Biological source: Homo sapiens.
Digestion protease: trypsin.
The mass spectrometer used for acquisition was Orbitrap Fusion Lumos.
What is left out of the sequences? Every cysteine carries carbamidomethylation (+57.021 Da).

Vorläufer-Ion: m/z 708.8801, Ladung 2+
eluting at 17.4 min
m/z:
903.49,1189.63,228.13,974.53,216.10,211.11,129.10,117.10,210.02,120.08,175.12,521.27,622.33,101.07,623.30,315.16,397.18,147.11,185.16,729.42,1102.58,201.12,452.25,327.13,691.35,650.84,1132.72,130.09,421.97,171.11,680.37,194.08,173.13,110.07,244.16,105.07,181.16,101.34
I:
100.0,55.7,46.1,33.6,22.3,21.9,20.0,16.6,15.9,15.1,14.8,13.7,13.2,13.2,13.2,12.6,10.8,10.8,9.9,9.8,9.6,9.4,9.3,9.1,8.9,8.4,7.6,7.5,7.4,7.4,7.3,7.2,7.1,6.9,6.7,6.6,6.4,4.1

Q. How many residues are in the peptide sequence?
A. Number of residues: 13.

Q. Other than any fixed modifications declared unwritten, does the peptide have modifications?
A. None to report.

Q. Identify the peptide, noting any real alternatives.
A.
1. VQSQAPLATCLTK	99%

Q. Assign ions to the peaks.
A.
imm Q: 101.07
y1-H2O: 129.10
y1-NH3: 130.09
y1: 147.11
b2-NH3: 211.11
int(QS): 216.10
b2: 228.13
b3: 315.16
y8++: 452.25
y4: 521.27
y5: 622.33
y8: 903.49
y9: 974.53
y10: 1102.58
y11: 1189.63

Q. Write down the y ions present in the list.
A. y1, y4, y5, y8, y9, y10 and y11.

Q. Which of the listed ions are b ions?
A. b2 and b3.